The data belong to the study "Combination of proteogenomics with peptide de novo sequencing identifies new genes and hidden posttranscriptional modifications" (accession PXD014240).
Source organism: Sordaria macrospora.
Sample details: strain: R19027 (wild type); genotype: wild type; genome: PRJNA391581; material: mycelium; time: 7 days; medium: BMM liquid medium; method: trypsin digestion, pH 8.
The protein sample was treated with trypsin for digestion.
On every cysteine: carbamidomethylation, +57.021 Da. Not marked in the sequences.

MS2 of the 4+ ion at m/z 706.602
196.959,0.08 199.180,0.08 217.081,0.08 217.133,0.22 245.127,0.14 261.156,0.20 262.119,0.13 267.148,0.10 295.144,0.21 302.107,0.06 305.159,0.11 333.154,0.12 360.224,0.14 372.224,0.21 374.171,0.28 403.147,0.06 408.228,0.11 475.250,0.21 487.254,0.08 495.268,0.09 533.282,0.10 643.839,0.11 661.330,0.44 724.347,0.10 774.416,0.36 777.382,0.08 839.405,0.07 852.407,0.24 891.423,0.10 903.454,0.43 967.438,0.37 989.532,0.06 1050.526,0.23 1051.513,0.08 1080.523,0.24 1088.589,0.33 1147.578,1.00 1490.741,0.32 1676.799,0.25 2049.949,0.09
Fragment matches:
- 217.08: internal SE
- 217.13: internal PF-CO
- 245.13: internal PF
- 261.16: y2
- 267.15: b5-H2O^2+
- 360.22: y3
- 374.17: internal PFE
- 403.15: internal SEAD
- 475.25: y4
- 487.25: internal PFEI
- 495.27: b9^2+
- 533.28: b5-H2O
- 643.84: b12-H2O^2+
- 661.33: y5
- 774.42: y6
- 777.38: b7
- 903.45: y7
- 989.53: b9
- 1050.53: y8
- 1088.59: b10
- 1147.58: y9
- 1490.74: b14
- 1676.80: b16
- 2049.95: b19
Candidate: EGVKHPEVLVSEADADPFEIWDVNK
Confidence in the match: almost certain
Chemical formula: C127H191N31O42 | Monoisotopic mass: 2822.3763 Da | Matched intensity: 70% | Bonds covered: 12 of 24 | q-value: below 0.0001 | Taxon: Sordaria macrospora | Stretches of unproven order: E1-E7, V8-L9, S11-D14, A15-D16, N24-K25